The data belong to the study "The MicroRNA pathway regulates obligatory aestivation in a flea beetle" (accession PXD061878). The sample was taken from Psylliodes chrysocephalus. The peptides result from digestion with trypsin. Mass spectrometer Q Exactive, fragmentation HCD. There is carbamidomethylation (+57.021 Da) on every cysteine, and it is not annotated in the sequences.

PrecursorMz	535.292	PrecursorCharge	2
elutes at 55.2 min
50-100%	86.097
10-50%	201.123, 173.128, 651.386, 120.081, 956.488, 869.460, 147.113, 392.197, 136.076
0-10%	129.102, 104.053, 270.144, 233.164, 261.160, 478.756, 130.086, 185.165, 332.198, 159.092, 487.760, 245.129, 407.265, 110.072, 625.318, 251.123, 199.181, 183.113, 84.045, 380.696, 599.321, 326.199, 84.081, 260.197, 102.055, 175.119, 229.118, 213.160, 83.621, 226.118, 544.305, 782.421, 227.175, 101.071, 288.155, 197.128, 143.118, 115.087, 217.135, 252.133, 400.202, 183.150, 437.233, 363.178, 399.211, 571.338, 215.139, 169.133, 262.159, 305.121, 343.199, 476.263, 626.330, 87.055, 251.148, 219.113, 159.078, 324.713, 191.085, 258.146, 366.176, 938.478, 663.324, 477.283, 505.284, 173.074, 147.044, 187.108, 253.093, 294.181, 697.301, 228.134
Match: ISSMPFFIK
Chance of being right: 99%
Other candidates: none in contention
PTMs: none
Elemental formula: C52H80N10O12S
Explained intensity: 67%
Bonds covered: 7 of 8
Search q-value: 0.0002
Observed mass: 1068.569 Da
Order not fixed by the main ion series: P5-F6
Fragment matches: 84.081 [immonium K-17]; 86.097 [immonium L/I]; 104.053 [immonium M]; 120.081 [immonium F]; 129.102 [y1-18]; 130.086 [y1-17]; 147.113 [y1]; 173.128 [a2]; 183.113 [b2-18]; 201.123 [b2]; 217.135 [int(PF-28)]; 233.164 [int(FI-28)]; 245.129 [int(PF)]; 260.197 [y2]; 261.160 [int(FI)]; 270.144 [b3-18]; 288.155 [b3]; 326.199 [y5^2]; 392.197 [int(PFF)]; 407.265 [y3]; 505.284 [int(PFFI)]; 651.386 [y5]; 663.324 [b6]; 782.421 [y6]; 869.460 [y7]; 938.478 [y8-18]; 956.488 [y8]